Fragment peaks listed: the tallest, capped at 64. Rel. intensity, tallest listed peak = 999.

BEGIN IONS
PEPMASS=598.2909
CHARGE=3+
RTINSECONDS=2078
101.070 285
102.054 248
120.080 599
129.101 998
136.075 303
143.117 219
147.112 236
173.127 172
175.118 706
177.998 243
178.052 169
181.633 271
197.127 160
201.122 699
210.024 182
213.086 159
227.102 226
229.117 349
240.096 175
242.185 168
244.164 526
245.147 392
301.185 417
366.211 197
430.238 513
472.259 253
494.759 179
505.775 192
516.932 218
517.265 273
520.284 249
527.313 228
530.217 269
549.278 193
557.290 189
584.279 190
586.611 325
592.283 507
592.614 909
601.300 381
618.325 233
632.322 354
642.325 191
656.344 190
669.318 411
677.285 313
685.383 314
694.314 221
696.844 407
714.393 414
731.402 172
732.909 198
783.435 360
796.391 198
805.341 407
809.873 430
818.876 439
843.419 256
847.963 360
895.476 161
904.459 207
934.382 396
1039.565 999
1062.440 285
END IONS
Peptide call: S(+27.99)EREFQEQLESARR (confidence 45%); alternatively (+27.99)-SEREFQEQLESARR (confidence 35%)
Localization is not certain.
Measured neutral mass: 1791.851 Da
Fragment annotation (best match): 101.070 = imm Q; 102.054 = imm E; 120.080 = imm F; 175.118 = y1; 245.147 = y4++; 366.211 = y6++; 430.238 = y7++; 472.259 = y4-NH3; 494.759 = y8++; 516.932 = y12+++; 517.265 = y12+++ isotope; 530.217 = b4; 592.283 = parent-H2O+++; 592.614 = parent-NH3+++; 601.300 = y5-NH3; 618.325 = y5; 632.322 = y10++; 677.285 = b5; 696.844 = y11++; 805.341 = b6; 809.873 = b13++; 934.382 = b7; 1062.440 = b8

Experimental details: The sample was taken from Mus musculus. Sample conditions: material: keratinocytes; genotype: Cre-inducible TurboID-MAP3K1 transgenic. Proteolysis was carried out with trypsin. Acquisition: HCD on Orbitrap Eclipse.